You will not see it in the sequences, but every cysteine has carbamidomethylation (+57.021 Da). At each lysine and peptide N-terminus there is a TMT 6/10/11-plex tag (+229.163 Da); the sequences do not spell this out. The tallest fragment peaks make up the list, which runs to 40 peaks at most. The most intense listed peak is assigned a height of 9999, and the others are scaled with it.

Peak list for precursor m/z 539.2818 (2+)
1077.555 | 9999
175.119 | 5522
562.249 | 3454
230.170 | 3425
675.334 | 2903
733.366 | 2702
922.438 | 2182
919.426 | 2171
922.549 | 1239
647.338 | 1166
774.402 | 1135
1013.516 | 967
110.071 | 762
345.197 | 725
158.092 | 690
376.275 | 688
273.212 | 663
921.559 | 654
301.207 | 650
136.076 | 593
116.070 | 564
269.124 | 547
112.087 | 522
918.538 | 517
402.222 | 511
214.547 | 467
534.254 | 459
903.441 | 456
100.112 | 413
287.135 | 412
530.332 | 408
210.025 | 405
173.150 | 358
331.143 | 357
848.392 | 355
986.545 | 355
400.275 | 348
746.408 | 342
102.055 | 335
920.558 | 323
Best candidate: DGCIVER
Conf.: 0.98
Other contenders: none
Mods: only the fixed ones | Chemical formula: C41[13C]4H77N12[15N]O15S | Matched intensity: 69% | Order not fixed by the main ion series: none
Annotated peaks: precursor = 1077.555, y1 = 175.119, b3 = 562.249, intact tag = 230.170, b4 = 675.334, y6 = 733.366, a4 = 647.338, b5 = 774.402, b1 = 345.197, y1-NH3 = 158.092, immonium R-NH3 = 112.087, b2 = 402.222, a3 = 534.254, b6 = 903.441, y2-NH3 = 287.135, GCI internal = 331.143, a5 = 746.408, immonium E = 102.055

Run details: Sampled organism(s): Homo sapiens. Conditions of this sample: material: esophageal biopsy; multiplexed: Barrett's esophagus, paired adjacent normal and non-Barrett's control biopsies. Protein cleavage by trypsin. Mass spectrometer: Q Exactive HF-X. Multiply charged fragments may be listed at their singly charged m/z, since the data were charge-deconvoluted.